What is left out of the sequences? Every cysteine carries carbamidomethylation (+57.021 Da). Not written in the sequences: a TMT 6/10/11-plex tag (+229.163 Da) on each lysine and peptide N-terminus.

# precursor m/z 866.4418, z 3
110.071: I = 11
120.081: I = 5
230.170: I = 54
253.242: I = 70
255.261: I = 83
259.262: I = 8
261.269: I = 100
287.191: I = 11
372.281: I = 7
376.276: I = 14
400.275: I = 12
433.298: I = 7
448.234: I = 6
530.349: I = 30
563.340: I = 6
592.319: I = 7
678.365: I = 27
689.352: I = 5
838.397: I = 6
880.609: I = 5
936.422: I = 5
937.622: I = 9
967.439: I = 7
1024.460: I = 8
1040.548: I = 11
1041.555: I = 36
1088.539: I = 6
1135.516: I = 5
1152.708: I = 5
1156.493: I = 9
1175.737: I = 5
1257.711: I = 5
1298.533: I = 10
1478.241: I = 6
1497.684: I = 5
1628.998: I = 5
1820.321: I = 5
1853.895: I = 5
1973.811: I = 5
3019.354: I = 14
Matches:
* GLYDCEGCGGFNTGFKK	confident
Theoretical neutral mass: 2596.3023 Da
Cleavages seen: 12 of 16
Residues the ladder does not order: C8-G10, N12-T13, F15-K16
Marked peaks: whole tag 230.17, b4 678.37, y1 376.28, b2 400.28, b1 287.19, b10 1298.53, y4 937.62, b7 1024.46, b6 967.44, a2 372.28, b3 563.34, b5 838.40, y6 1152.71, imm(F) 120.08, y3 880.61

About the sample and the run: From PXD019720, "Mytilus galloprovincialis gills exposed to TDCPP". The sample was prepared from Mytilus galloprovincialis. Proteolytic enzyme: trypsin. Instrument used: LTQ Orbitrap Elite.